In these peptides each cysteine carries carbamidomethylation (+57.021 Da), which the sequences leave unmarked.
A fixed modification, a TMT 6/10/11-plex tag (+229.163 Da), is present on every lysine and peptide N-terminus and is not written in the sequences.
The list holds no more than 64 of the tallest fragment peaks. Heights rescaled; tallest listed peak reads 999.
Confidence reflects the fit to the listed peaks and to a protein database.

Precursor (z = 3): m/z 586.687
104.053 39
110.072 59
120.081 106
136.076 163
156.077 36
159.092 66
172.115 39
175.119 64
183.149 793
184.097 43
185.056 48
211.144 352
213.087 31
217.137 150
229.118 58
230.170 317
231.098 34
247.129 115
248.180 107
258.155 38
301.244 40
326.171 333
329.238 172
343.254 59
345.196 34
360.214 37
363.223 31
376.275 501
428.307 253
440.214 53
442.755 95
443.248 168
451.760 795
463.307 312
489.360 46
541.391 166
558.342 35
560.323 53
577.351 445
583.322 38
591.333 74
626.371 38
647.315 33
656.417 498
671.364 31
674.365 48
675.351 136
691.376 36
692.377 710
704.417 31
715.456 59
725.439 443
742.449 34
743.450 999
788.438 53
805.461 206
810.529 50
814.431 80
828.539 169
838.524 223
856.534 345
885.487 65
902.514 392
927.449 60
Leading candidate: VVIDSIPLDNSK
Estimated probability: 0.99
Other candidates: none
Mods: only the fixed ones; Molecular formula: C73[13C]8H138N16[15N]2O24; Theoretical neutral mass: 1757.0340 Da; Explained intensity: 83%; Bonds covered: 11 of 11; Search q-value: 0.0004; Neutral mass: 1757.039 Da; Order taken from the database: none
Interpreted peaks: 743.450 b5 | 451.760 y6++ | 183.149 int. IP-CO | 692.377 y4 | 376.275 y1 | 656.417 b4 | 577.351 y3 | 725.439 b5-H2O | 902.514 y6 | 211.144 int. IP | 856.534 b6 | 326.171 int. PLD | 230.170 whole tag | 463.307 y2 | 428.307 b2 | 838.524 b6-H2O | 805.461 y5 | 329.238 b1 | 828.539 a6 | 443.248 y6-NH3++ | 541.391 b3 | 675.351 y4-NH3 | 442.755 y6-H2O++ | 885.487 y6-NH3 | 715.456 a5 | 229.118 int. ID | 560.323 y3-NH3 | 788.438 y5-NH3 | 440.214 int. PLDN | 674.365 y4-H2O | 301.244 a1

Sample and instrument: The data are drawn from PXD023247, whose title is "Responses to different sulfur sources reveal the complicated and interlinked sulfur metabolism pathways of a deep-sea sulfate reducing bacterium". The biological source of the sample is Oceanidesulfovibrio marinus. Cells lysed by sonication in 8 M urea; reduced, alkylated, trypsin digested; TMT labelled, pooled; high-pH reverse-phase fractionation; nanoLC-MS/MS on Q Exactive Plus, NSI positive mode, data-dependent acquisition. The sample: run type: fraction series; strain: CS1; material: cells. Digestion: trypsin. Which instrument and fragmentation? Q Exactive Plus and HCD.